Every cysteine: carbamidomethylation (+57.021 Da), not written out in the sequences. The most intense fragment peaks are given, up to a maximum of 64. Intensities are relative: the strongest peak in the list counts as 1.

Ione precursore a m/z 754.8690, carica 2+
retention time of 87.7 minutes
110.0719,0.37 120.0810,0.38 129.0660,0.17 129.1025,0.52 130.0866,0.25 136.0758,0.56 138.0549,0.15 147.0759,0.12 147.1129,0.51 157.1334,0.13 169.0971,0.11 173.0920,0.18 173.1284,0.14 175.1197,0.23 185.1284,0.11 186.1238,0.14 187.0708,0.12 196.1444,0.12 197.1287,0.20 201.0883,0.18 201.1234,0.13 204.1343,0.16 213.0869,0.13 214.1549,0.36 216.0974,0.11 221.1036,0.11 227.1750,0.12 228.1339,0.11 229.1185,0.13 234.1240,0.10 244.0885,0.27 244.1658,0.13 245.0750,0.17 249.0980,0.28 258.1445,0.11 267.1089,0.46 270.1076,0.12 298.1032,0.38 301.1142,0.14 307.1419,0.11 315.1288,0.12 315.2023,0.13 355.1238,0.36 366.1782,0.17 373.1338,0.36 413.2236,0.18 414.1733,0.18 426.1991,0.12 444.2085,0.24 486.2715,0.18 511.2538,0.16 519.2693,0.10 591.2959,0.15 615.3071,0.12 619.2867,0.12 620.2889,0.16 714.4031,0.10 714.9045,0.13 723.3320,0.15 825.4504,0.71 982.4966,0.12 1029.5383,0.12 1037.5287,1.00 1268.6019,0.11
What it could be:
  EDAGVPDPLEGNPAK, secure
Mods: none | Chemical formula: C64H101N17O25 | Calculated mass: 1507.7155 Da | Mass error: +5.3 ppm | Explained intensity: 41% | Cleavages seen: 8 of 14 | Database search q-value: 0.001 | Protein match: Adenosine 5'-monophosphoramidase HINT3 (hint-3, D3KFR7) | Organism: Caenorhabditis elegans | Order not shown by the fragments: E1-D2, A3-G4, P6-D7, P8-L9, G11-N12, P13-A14
Annotated peaks: 1037.5287 [y10+] | 825.4504 [y8+] | 129.1025 [y1-H2O+] | 147.1129 [y1+] | 298.1032 [b3-H2O+] | 355.1238 [b4-H2O+] | 373.1338 [b4+] | 130.0866 [y1-NH3+] | 486.2715 [y5+] | 413.2236 [y8++] | 245.0750 [b2+] | 511.2538 [internal PLEGN] | 301.1142 [internal EGN] | 315.2023 [y3+] | 201.1234 [y2-NH3+] | 615.3071 [y6+] | 228.1339 [internal AGV] | 519.2693 [y10++]

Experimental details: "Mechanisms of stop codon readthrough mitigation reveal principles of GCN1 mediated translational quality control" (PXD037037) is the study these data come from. Organisms in this study: Caenorhabditis elegans and Homo sapiens. The digestion used trypsin. The mass spectrometer used was Q Exactive HF, with HCD as the fragmentation method.